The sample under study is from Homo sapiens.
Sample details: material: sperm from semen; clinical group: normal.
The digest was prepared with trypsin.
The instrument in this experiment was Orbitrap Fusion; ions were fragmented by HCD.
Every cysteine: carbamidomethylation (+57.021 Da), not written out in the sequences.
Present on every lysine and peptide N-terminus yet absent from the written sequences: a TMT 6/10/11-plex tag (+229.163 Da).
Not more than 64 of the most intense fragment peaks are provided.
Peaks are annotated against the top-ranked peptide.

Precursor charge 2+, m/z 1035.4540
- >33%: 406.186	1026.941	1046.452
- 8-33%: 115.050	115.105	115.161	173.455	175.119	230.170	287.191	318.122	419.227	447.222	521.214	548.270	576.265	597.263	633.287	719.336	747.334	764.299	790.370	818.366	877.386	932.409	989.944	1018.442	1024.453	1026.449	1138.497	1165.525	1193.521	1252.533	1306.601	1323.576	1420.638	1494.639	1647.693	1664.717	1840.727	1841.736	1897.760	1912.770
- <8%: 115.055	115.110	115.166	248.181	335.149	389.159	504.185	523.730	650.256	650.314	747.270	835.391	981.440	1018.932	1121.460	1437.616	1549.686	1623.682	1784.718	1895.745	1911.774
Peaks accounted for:
- 175.12: y1
- 335.15: y2
- 406.19: y3
- 521.21: y4
- 650.26: y5
- 764.30: y6
- 877.39: y7
- 1024.45: y8
- 1138.50: y9
- 1252.53: y10
- 1323.58: y11
- 1437.62: y12
- 1494.64: y13
- 1623.68: y14
- 287.19: b1
- 447.22: b2
- 576.27: b3
- 633.29: b4
- 747.33: b5
- 818.37: b6
- 932.41: b7
- 1046.45: b8
- 1193.52: b9
- 1306.60: b10
- 1420.64: b11
- 1549.69: b12
- 1664.72: b13
- 318.12: y2-NH3
- 389.16: y3-NH3
- 504.19: y4-NH3
- 747.27: y6-NH3
- 1121.46: y9-NH3
- 1647.69: b13-NH3
- 419.23: a2
- 548.27: a3
- 719.34: a5
- 790.37: a6
- 1165.53: a9
- 1026.45: parent-H2O 2+
- 1026.94: parent-NH3 2+
- 230.17: tag ion
Call: GCEGNANNFLNEDACR, 99%
PTMs: only the fixed ones; Calculated monoisotopic mass: 2068.8894 Da; Precursor error: +2.0 ppm; Explained intensity: 80%; Bond coverage: 15 of 15; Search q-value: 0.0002; Species: Homo sapiens; Measured neutral mass: 2068.893 Da; Order taken from the database: none